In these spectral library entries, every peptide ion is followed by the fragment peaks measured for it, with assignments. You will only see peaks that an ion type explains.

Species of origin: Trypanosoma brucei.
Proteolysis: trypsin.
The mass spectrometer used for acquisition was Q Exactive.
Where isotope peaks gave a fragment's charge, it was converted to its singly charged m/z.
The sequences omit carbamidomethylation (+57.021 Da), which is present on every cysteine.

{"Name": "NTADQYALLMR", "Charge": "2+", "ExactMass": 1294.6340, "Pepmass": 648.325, "mz_array": [101.072, 136.076, 175.119, 188.103, 198.089, 199.072, 216.098, 269.125, 287.134, 306.160, 419.242, 532.330, 603.365, 766.436, 877.457, 894.492, 1009.515, 1080.551], "intensity_array": [25, 77, 55, 44, 16, 19, 86, 14, 15, 16, 21, 20, 50, 67, 20, 54, 86, 100], "label": ["imm. Q", "imm. Y", "y1", "a2", "b2-H2O", "b2-NH3", "b2", "b3-H2O", "b3", "y2", "y3", "y4", "y5", "y6", "y7-NH3", "y7", "y8", "y9"]}
Confidence: 99%

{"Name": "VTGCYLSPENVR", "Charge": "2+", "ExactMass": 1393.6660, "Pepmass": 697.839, "mz_array": [102.056, 133.043, 136.076, 173.129, 175.120, 183.113, 201.123, 614.319, 701.356, 814.430, 977.500], "intensity_array": [24, 17, 100, 25, 50, 12, 19, 15, 53, 16, 15], "label": ["imm. E", "imm. C(cam)", "imm. Y", "a2", "y1", "b2-H2O", "b2", "y5", "y6", "y7", "y8"]}
Confidence: 99%

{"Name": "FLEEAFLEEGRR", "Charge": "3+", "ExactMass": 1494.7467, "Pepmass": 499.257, "mz_array": [102.056, 112.087, 120.081, 175.119, 215.139, 233.165, 243.134, 261.161, 330.129, 629.302, 646.324, 742.382, 977.520, 1106.562, 1235.603, 1348.685], "intensity_array": [8, 5, 100, 33, 6, 36, 5, 9, 3, 6, 3, 5, 20, 26, 97, 38], "label": ["imm. E", "imm. R-NH3", "imm. F", "y1", "LE-CO internal", "a2", "LE internal", "b2", "EEA internal", "y5-NH3", "y5", "y6-NH3", "y8", "y9", "y10", "y11"]}
Confidence: 99%

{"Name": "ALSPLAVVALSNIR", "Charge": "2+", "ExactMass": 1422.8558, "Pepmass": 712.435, "mz_array": [157.097, 157.134, 158.092, 175.119, 183.149, 185.092, 185.129, 201.124, 211.144, 272.159, 280.166, 282.182, 298.176, 351.203, 369.214, 381.251, 402.247, 480.318, 489.278, 551.355, 553.332, 602.365, 673.400, 772.470, 871.540, 942.575, 1055.659, 1152.710, 1239.734], "intensity_array": [5, 20, 4, 17, 24, 6, 25, 6, 29, 9, 10, 29, 10, 4, 13, 17, 5, 4, 23, 4, 5, 28, 71, 100, 73, 81, 16, 59, 15], "label": ["SP-CO internal", "a2", "y1-NH3", "y1", "PL-CO internal", "SP internal", "b2", "LS internal", "PL internal", "b3", "LSP-H2O internal", "PLA internal", "LSP internal", "b4-H2O", "b4", "PLAV internal", "y3", "PLAVV internal", "y4", "PLAVVA internal", "b6", "y5", "y6", "y7", "y8", "y9", "y10", "y11", "y12"]}
Confidence: 99%

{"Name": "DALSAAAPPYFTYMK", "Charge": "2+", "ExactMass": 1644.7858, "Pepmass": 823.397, "mz_array": [120.081, 129.102, 130.087, 136.076, 147.113, 159.077, 183.113, 187.072, 201.124, 230.114, 272.161, 300.155, 369.175, 387.190, 440.212, 529.260, 542.261, 606.291, 769.354, 949.438, 1028.475, 1046.505, 1117.535, 1188.561, 1259.623], "intensity_array": [19, 11, 3, 20, 13, 16, 3, 17, 5, 6, 3, 4, 5, 3, 4, 4, 4, 2, 3, 11, 4, 100, 21, 7, 3], "label": ["imm. F", "y1-H2O", "y1-NH3", "imm. Y", "y1", "a2", "LS-H2O internal", "b2", "LS internal", "SAA internal", "a3", "b3", "b4-H2O", "b4", "b5-H2O", "b6", "y4", "PPYFT internal", "PPYFTY internal", "y7", "y8-H2O", "y8", "y9", "y10", "y11"]}
Confidence: 99%